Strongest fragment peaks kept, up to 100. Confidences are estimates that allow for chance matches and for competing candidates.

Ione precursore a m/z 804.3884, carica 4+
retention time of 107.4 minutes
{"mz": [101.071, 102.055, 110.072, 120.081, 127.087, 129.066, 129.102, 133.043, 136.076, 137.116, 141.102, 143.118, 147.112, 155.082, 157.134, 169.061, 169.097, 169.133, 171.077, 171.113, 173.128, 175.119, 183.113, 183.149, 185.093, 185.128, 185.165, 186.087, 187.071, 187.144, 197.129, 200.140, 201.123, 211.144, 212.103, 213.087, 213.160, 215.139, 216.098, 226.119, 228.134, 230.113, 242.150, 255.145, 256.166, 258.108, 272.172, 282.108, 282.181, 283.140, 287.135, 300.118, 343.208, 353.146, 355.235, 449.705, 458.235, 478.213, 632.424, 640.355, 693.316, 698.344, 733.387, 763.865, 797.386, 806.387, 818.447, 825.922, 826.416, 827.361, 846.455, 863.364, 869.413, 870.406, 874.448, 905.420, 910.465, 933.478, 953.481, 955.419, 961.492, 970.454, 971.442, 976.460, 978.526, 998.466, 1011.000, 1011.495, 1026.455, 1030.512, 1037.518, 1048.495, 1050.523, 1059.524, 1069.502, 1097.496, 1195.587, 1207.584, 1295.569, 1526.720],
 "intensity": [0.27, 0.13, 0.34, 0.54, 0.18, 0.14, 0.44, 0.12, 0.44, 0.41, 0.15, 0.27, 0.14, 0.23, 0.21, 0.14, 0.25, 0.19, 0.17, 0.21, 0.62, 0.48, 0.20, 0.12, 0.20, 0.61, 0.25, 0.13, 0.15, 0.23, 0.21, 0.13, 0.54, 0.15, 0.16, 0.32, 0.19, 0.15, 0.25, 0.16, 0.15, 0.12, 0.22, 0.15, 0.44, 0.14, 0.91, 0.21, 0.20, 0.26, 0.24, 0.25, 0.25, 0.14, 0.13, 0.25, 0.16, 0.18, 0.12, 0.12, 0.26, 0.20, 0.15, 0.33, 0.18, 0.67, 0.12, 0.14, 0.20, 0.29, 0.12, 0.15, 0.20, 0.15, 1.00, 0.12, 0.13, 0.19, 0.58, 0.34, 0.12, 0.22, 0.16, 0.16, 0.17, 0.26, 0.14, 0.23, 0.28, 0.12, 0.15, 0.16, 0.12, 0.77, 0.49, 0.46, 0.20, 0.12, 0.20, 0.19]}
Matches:
#1 [+42.0106]-SGADRSPNAGAAPDSAPGQAAVASAYQRFEPR (90%)
Modifications: acetylation on the N-terminus
Monoisotopic mass: 3213.5188 Da
Precursor error: +1.8 ppm
Neutral mass: 3213.524 Da
Order not shown by the fragments: S1-G2, D4-N8, S15-A16, G18-Q19, A20-E30
What each peak is:
  101.071 Imm-Q
  102.055 a1
  120.081 Imm-F
  136.076 Imm-Y
  169.061 b2-H2O
  175.119 y1
  187.071 b2
  226.119 APG internal
  230.113 a3
  242.150 AAV internal
  255.145 y2-NH3
  258.108 b3
  272.172 y2
  282.108 PDS-H2O internal
  283.140 PNA internal
  300.118 PDS internal
  449.705 b9++
  478.213 b10++
  733.387 y13++
  825.922 y15++
  827.361 b8
  874.448 y16++
  953.481 y18++
  955.419 b10
  998.466 a11
  1011.000 y19++
  1011.495 y19++ M+1
  1026.455 b11
  1050.523 y20-H2O++
  1059.524 y20++
  1069.502 a12
  1097.496 b12
  1207.584 y10-NH3

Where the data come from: The specimen is from Homo sapiens. Proteins were subjected to digestion with trypsin. These are HCD spectra.